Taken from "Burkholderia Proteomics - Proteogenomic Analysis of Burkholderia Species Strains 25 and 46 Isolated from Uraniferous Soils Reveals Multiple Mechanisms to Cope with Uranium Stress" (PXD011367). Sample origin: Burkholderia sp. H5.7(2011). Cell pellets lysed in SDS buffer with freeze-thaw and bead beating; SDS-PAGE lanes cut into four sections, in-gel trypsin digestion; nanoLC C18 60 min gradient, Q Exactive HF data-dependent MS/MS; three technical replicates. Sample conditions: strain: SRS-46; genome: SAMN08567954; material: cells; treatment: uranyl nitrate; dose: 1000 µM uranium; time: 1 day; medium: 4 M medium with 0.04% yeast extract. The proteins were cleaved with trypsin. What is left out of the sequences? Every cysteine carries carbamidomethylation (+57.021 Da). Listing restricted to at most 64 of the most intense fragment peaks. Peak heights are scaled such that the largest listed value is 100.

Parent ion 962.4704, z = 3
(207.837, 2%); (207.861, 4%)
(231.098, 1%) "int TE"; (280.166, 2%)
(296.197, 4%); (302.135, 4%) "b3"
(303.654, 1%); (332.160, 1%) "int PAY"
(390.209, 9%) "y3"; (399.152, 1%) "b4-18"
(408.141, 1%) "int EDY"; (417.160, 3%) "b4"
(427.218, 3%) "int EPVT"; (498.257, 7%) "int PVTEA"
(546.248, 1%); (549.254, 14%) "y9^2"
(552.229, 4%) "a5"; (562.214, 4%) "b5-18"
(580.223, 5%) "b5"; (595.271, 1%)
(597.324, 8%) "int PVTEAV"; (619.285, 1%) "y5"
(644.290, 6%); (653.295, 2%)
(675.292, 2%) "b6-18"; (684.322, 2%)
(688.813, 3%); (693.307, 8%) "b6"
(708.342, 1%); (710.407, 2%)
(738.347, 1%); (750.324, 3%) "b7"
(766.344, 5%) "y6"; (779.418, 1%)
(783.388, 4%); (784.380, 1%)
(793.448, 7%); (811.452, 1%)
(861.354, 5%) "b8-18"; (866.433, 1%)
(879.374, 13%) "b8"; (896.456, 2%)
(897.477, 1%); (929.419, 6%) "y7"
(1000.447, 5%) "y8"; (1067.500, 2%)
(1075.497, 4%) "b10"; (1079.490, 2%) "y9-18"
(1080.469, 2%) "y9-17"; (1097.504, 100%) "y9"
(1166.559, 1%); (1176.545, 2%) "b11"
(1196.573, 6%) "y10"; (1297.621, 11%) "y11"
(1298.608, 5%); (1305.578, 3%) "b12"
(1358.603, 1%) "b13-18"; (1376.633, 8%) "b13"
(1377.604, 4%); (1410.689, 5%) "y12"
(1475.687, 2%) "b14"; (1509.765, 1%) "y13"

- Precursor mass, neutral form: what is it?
  2884.389 Da. Working: subtract the proton mass 1.00728 from the m/z, then multiply by 3.

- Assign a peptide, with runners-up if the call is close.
  TAEDYLGEPVTEAVITVPAYFNDSQR
Estimated confidence: 99%
Other candidates: none

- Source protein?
  Chaperone protein DnaK (dnaK, P42373, Burkholderia cepacia), residues 127 to 152 (shared; other genes: 1).